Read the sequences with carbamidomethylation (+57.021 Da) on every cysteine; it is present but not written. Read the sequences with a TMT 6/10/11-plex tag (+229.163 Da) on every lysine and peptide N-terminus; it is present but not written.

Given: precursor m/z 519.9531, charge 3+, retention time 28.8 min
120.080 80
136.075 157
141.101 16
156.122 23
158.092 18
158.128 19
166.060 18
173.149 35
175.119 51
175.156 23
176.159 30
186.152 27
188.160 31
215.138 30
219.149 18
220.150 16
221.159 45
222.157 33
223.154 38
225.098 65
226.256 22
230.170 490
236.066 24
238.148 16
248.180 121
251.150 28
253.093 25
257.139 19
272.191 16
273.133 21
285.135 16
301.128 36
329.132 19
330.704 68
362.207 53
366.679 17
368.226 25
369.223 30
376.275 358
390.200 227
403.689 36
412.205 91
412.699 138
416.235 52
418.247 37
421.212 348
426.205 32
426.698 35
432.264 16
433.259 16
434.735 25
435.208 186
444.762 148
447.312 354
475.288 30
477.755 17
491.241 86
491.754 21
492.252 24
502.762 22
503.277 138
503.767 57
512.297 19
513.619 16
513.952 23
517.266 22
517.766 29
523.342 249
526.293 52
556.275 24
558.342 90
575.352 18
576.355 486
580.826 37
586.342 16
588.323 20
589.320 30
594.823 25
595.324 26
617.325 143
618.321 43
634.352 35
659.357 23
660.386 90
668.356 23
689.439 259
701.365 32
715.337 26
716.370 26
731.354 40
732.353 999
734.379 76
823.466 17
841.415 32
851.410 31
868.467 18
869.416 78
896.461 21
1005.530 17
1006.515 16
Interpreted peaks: y1 376.275, y2 447.312, y3 576.355, y4 689.439, b1 390.200, b3 617.325, b4 732.353, b5 869.416, b5++ 435.208, b6++ 491.754, b7++ 556.275, y3-H2O 558.342, b5-H2O 851.410, b5-H2O++ 426.205, b5-NH3++ 426.698, a1 362.207, a2 475.288, a5 841.415, parent-H2O+++ 513.952, internal HL-CO 223.154, internal DH-CO 225.098, internal HL 251.150, internal DH 253.093, intact tag 230.170, b6++ iso1 492.252
Candidate peptides: {"CLNDHLEAK": "very high, 99%"}
Explained intensity: 55%
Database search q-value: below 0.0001
Protein: Nuclear receptor coactivator 4 (NCOA4, Q13772)
Order not shown by the fragments: L2-N3

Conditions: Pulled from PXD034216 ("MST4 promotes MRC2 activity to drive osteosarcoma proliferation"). Organism: Homo sapiens. Sample details: strain: SaOS-2; material: osteosarcoma cells; tmt mix: MST4 overexpression and empty vector control, three replicates each. Proteolysis: trypsin. Instrument = Orbitrap Fusion; fragmentation = HCD.